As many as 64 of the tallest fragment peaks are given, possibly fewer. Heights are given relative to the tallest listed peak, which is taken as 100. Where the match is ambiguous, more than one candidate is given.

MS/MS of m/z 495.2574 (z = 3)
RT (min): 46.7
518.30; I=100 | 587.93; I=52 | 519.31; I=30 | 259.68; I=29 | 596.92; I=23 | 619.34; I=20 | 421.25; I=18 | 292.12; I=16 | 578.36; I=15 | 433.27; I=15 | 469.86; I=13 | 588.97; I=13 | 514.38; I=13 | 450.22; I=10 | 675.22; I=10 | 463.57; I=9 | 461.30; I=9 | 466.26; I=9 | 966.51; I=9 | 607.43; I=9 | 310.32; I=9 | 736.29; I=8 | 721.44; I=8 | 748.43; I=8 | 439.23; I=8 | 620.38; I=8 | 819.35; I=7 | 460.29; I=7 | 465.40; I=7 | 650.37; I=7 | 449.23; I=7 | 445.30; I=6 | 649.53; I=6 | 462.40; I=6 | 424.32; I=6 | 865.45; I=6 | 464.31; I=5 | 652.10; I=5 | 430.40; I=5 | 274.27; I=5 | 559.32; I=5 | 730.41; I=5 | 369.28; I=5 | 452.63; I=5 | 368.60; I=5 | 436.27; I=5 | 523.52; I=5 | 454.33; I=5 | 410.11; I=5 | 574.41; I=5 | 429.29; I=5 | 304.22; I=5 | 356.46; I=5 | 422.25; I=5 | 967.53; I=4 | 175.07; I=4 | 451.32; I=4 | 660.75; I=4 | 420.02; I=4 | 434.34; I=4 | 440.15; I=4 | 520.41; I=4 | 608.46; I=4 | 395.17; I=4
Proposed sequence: YKFPAEETPFVR (99%)
PTMs: none
Molecular formula: C71H102N16O19
Mass error: -0.2 ppm
Bond coverage: 9 of 11
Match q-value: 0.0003
Protein match: Elongation factor Tu (TCDM_02373, V5DN37)
Order taken from the database: F3-A5
Annotated peaks: 175.07 y1; 259.68 y4++ or b4-H2O++; 274.27 y2; 292.12 b2; 310.32 y5++; 421.25 y3; 433.27 b7++; 514.38 y9-H2O++; 518.30 y4; 519.31 y4 isotope; 587.93 y10-H2O++; 596.92 y10++ or b10-H2O++; 607.43 b5; 608.46 b5 isotope; 619.34 y5; 620.38 y5 isotope; 660.75 y11++; 730.41 y6-H2O; 736.29 b6; 748.43 y6; 865.45 b7; 966.51 b8; 967.53 b8 isotope

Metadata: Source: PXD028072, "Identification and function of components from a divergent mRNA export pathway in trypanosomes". Biological source: Trypanosoma cruzi Dm28c. Recorded for this sample: strain: Dm28c; treatment: pull-down bait TcSub2. The peptides result from digestion with trypsin. Measured on LTQ Orbitrap XL ETD. Expect fragment mass errors of up to 0.5 m/z.